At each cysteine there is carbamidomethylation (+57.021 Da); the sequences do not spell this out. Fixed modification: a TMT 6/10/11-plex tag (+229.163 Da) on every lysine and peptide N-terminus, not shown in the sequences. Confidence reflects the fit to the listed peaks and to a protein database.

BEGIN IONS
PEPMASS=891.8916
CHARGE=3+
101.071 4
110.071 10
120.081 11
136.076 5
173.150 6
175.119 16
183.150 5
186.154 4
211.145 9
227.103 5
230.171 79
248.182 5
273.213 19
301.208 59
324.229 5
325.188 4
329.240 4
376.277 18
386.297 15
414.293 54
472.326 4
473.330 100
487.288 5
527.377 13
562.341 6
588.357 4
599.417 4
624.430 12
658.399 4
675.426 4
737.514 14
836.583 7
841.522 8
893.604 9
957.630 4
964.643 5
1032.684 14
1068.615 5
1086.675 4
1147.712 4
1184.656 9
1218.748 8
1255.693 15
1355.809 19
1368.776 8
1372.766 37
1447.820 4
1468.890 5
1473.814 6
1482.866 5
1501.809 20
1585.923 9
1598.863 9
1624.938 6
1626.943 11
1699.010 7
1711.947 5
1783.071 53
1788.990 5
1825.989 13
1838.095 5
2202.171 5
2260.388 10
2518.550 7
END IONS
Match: ALPLIVGAQLIHADKLGEK - confident
Chemical formula: C115[13C]12H216N27[15N]3O31
Calculated mass: 2672.6561 Da
Error: -1.2 ppm
Bond coverage: 15 of 18
Observed mass: 2672.653 Da
Matched peaks: 376.277 is y1; 562.341 is y3; 675.426 is y4; 1032.684 is y5; 1147.712 is y6; 1218.748 is y7; 1355.809 is y8; 1468.890 is y9; 1838.095 is y13; 2260.388 is y17; 301.208 is b1; 414.293 is b2; 624.430 is b4; 737.514 is b5; 836.583 is b6; 893.604 is b7; 964.643 is b8; 658.399 is y4-NH3; 273.213 is a1; 386.297 is a2; 324.229 is internal-LPL; 101.071 is imm(Q); 110.071 is imm(H); 230.171 is intact tag

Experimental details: In terms of species, the sample is from Homo sapiens. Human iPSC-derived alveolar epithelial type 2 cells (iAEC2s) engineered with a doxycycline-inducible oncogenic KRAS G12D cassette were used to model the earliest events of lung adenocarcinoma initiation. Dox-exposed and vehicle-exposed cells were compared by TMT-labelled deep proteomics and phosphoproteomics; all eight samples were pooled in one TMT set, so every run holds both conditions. The sample: strain: iPSC line with NKX2-1 GFP and SFTPC tdTomato reporters; material: iPSC-derived alveolar epithelial type 2 cells; genotype: doxycycline-inducible KRAS G12D in AAVS1; extract: whole proteome; tmt mix: doxycycline vs vehicle. The enzyme used for digestion was trypsin. Analysis was carried out on Q Exactive HF-X. The peak lists were processed by MaxQuant, which moves fragments of known charge to their 1+ m/z.